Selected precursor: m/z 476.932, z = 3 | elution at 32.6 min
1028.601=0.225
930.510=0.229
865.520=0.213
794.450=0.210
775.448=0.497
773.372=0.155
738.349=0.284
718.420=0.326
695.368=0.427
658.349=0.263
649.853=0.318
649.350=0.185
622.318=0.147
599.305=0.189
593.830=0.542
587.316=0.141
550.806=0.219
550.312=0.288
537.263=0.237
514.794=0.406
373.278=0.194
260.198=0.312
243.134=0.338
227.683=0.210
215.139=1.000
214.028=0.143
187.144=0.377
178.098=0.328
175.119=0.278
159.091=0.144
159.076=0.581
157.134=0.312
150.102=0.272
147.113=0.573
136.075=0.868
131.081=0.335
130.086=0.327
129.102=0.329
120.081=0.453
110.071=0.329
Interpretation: LESAYQNHLILK
How sure: 99%
Not ruled out: none close
Elemental formula: C65H105N17O19; Bond coverage: 8 of 11; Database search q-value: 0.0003; Protein match: Anoctamin-10 (ANO10, Q9NW15); Order not shown by the fragments: Q6-L9
Peak labels:
1028.601=0.225 [y8+]
930.510=0.229 [?]
865.520=0.213 [y7+]
794.450=0.210 [?]
775.448=0.497 [?]
773.372=0.155 [?]
738.349=0.284 [?]
718.420=0.326 [?]
695.368=0.427 [?]
658.349=0.263 [y11++]
649.853=0.318 [?]
649.350=0.185 [y11-H2O++]
622.318=0.147 [?]
599.305=0.189 [?]
593.830=0.542 [y10++]
587.316=0.141 [?]
550.806=0.219 [?]
550.312=0.288 [y9++]
537.263=0.237 [?]
514.794=0.406 [y8++]
373.278=0.194 [y3+]
260.198=0.312 [y2+]
243.134=0.338 [b2+]
227.683=0.210 [?]
215.139=1.000 [a2+]
214.028=0.143 [?]
187.144=0.377 [y3++]
178.098=0.328 [?]
175.119=0.278 [?]
159.091=0.144 [?]
159.076=0.581 [int(SA)]
157.134=0.312 [?]
150.102=0.272 [?]
147.113=0.573 [y1+]
136.075=0.868 [imm. Y]
131.081=0.335 [int(SA-CO)]
130.086=0.327 [y1-NH3+]
129.102=0.329 [y1-H2O+]
120.081=0.453 [?]
110.071=0.329 [imm. H]

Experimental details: The analysed material came from Homo sapiens. Recorded for this sample: material: colon biopsy tissue; clinical group: severe ulcerative colitis; treatment: none (no infliximab history). enzyme=trypsin. Spectra from Orbitrap Exploris 480, fragmentation method HCD.